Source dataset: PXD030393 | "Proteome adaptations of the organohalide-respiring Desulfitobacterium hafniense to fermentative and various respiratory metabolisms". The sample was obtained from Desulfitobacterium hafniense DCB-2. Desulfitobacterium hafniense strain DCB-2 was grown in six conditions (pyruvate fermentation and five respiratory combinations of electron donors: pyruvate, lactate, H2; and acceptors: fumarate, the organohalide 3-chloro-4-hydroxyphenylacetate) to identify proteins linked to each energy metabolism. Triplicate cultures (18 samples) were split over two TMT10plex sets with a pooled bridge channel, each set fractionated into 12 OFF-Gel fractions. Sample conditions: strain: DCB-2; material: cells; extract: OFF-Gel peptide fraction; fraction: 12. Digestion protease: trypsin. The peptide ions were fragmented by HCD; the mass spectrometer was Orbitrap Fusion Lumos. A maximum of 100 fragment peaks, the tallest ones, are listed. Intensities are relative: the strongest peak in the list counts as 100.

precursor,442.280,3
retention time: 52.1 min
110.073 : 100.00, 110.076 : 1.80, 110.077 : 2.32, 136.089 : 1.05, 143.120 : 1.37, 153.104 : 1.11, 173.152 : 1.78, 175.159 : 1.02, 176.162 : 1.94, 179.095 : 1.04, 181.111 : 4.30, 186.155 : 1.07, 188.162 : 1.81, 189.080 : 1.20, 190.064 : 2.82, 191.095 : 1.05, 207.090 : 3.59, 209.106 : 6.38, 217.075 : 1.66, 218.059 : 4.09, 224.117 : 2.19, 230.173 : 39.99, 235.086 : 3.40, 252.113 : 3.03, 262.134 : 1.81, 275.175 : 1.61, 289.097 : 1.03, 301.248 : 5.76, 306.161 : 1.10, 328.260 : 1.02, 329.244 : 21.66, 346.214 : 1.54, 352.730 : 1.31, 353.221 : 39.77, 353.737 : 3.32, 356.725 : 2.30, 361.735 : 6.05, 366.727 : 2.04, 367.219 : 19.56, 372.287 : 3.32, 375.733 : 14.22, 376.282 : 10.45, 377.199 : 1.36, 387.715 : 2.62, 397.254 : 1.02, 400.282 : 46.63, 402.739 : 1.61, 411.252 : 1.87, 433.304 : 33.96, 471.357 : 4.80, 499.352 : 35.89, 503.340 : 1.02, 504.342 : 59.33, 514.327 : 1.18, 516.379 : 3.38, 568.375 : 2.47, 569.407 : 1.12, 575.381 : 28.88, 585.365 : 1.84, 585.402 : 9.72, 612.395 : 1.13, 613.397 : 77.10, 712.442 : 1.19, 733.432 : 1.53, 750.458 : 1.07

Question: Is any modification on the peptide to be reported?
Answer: Yes. What should be reported: a TMT 6/10/11-plex tag on the N-terminus and a TMT 6/10/11-plex tag on K9.

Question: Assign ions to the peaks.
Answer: 376.28 y1 +K[TMT6plex], 433.30 y2 +G, 504.34 y3 +A, 575.38 y4 +A, 712.44 y5 +H, 356.73 y5++, 329.24 b1 +[TMT6plex]-V, 400.28 b2 +A, 499.35 b3 +V, 613.40 b4 +N, 750.46 b5 +H, 375.73 b5++, 411.25 b6++ +A, 733.43 b5-NH3, 366.73 b5-H2O++, 367.22 b5-NH3++, 402.74 b6-NH3++, 301.25 a1, 372.29 a2, 471.36 a3, 585.40 a4, 181.11 int. HA-CO, 209.11 int. HA, 224.12 int. NH-CO, 252.11 int. NH, 110.07 imm(H), 230.17 intact tag

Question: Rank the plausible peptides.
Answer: [TMT6plex]-VAVNHAAGK[TMT6plex]
Probability: 99%
Other contenders: none found

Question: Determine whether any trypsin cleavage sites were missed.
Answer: Missed sites: 0.

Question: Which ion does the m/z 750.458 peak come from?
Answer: For m/z 750.458, the assignment is b5: the first 5 residues (VAVNH), charge 1+.